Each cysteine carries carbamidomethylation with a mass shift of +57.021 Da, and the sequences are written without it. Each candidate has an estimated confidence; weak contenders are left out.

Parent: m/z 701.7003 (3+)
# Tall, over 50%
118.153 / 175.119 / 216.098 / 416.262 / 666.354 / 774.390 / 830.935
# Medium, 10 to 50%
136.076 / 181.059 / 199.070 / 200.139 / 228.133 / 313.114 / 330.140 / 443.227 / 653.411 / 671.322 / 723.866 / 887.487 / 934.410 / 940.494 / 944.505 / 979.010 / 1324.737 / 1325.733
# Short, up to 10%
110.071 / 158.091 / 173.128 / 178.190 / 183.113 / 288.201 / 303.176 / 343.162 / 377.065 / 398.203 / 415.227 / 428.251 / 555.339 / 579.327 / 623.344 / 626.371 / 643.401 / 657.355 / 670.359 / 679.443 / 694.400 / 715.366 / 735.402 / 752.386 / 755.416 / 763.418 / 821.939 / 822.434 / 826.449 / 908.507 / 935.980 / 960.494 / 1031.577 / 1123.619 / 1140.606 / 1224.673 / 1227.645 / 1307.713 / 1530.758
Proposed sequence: SQNIITDSSSLNAEAIRQR (prob. 99%)
PTMs: none | Elemental formula: C85H147N29O33 | Monoisotopic mass: 2102.0716 Da | Error: +3.5 ppm | Explained intensity: 65% | From protein: Spectrin beta chain, non-erythrocytic 1 (Sptbn1, Q62261) | Position in protein: 1548-1566 | Measured neutral mass: 2102.079 Da | Order taken from the database: S1-Q2, S10-E14, A15-R17
What each peak is:
175.119: y1
303.176: y2
643.401: y5
579.327: y10++
666.354: y12++
723.866: y13++
774.390: y14++
830.935: y15++
887.487: y16++
944.505: y17++
216.098: b2
330.140: b3
443.227: b4
657.355: b6
158.091: y1-NH3
555.339: y4-NH3
626.371: y5-NH3
755.416: y6-NH3
826.449: y7-NH3
940.494: y8-NH3
1140.606: y10-NH3
1227.645: y11-NH3
715.366: y13-NH3++
1530.758: y14-NH3
821.939: y15-H2O++
822.434: y15-NH3++
935.980: y17-NH3++
199.070: b2-NH3
313.114: b3-NH3
415.227: a4
200.139: int. NI-CO
228.133: int. NI

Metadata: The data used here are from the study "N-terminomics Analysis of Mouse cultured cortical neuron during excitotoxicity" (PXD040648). The origin of the sample is Mus musculus. Sample details: strain: C57BL/6; material: primary cortical neurons (embryonic, 7 days in vitro); medium: neurobasal medium with B27; extract: N-terminal peptide enrichment (TAILS); fraction: fraction 2. Digestion: trypsin. Instrument: LTQ Orbitrap (fragmentation by HCD).